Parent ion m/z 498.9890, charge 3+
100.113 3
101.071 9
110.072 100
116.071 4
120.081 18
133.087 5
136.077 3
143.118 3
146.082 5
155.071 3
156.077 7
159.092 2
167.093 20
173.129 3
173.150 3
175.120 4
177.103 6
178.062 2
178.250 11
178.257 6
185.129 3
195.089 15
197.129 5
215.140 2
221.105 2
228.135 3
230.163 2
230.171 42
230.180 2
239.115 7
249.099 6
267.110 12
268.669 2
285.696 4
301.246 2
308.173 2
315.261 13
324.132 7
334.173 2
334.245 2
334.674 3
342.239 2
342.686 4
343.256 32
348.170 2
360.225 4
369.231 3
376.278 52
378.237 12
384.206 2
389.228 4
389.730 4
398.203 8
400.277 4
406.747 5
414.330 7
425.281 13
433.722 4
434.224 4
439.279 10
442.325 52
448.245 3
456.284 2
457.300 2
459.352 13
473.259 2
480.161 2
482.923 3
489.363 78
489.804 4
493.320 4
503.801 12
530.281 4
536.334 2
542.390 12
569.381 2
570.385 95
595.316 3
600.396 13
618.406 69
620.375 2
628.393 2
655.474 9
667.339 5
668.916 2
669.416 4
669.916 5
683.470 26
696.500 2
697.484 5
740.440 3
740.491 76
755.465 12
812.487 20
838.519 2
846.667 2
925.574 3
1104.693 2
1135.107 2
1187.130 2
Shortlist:
1. (tmt)-LVQIGHELK(tmt), probability 0.99
Chemical formula: C63[13C]8H121N15[15N]2O17
Monoisotopic mass: 1493.9335 Da
Backbone bonds with an ion: 8 of 8
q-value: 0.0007
Protein: Chemotaxis protein CheA (Dhaf_4155, B8FTS1)
Protein's organism: Desulfitobacterium hafniense
Order not shown by the fragments: none
Matched peaks:
immonium Q 101.071
immonium H 110.072
int(GH-CO) 167.093
int(GH) 195.089
int(VQ) 228.135
tag ion 230.171
int(HE-CO) 239.115
int(HE-H2O) 249.099
int(HE) 267.110
int(IGH) 308.173
a(1)+ 315.261
int(GHE) 324.132
b(1)+ 343.256
y(4)-H2O++ 369.231
y(1)+ 376.278
y(4)++ 378.237
y(5)++ 406.747
a(2)+ 414.330
b(6)++ 439.279
b(2)+ 442.325
y(2)+ 489.363
b(7)++ 503.801
a(3)+ 542.390
b(3)+ 570.385
y(3)-H2O+ 600.396
y(3)+ 618.406
a(4)+ 655.474
b(4)+ 683.470
b(5)+ 740.491
y(4)+ 755.465
y(5)+ 812.487
y(6)+ 925.574

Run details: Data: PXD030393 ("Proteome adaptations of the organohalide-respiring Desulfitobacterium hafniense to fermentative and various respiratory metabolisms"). Origin (species): Desulfitobacterium hafniense DCB-2. Experimental condition: strain: DCB-2; material: cells; extract: OFF-Gel peptide fraction; fraction: 10. The digest was prepared with trypsin. The measurements used Orbitrap Fusion Lumos as the mass spectrometer and HCD for fragmentation.